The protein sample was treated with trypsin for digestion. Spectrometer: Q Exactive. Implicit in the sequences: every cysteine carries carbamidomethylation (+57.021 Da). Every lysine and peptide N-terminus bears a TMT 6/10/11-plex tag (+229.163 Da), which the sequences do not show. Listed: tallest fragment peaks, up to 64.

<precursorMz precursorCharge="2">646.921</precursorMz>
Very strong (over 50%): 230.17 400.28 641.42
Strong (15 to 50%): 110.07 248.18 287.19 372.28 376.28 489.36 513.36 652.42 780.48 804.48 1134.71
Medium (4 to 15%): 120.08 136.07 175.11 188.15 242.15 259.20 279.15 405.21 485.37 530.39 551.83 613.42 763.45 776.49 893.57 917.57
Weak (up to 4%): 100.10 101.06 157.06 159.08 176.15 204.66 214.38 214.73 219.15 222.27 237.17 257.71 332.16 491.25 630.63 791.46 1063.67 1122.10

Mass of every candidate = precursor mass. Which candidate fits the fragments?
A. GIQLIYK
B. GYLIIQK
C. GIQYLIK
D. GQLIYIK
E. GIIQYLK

It's E: GIIQYLK. How many b and y ions does each candidate match? 7 for A, 3 for B, 7 for C, 7 for D and 11 for E.

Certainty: very high
Interpreted peaks:
- cleaved tag, 230.17
- int(IQ), 242.15
- a1, 259.20
- b1, 287.19
- a2, 372.28
- y1, 376.28
- b2, 400.28
- int(IQY), 405.21
- a3, 485.37
- y2, 489.36
- b3, 513.36
- a4, 613.42
- b4, 641.42
- y3, 652.42
- y4-NH3, 763.45
- y4, 780.48
- b5, 804.48
- y5, 893.57
- b6, 917.57